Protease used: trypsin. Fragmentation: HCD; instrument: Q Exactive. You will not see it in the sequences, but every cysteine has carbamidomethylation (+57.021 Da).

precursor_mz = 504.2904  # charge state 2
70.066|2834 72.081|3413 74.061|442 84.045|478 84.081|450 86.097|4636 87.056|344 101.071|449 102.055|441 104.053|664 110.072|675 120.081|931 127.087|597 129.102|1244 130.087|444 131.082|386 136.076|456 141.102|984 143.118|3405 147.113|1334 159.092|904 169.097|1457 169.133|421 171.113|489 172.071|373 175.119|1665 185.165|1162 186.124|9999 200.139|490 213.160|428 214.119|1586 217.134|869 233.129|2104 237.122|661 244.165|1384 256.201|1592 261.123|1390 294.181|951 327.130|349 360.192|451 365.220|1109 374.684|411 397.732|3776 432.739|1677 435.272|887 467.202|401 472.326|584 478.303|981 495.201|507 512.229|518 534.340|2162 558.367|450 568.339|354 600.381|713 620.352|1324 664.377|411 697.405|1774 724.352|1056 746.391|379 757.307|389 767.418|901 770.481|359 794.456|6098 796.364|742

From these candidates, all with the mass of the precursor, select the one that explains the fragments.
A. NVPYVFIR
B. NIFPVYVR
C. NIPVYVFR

It is A, NVPYVFIR.

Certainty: probable
Ion assignments: imm(P) 70.066; imm(V) 72.081; imm(L/I) 86.097; a1 87.056; imm(F) 120.081; imm(Y) 136.076; y1 175.119; a2 186.124; b2 214.119; int. PY-CO 233.129; int. PY 261.123; int. VPY 360.192; y6++ 397.732; y3 435.272; y4 534.340; y5 697.405; y6 794.456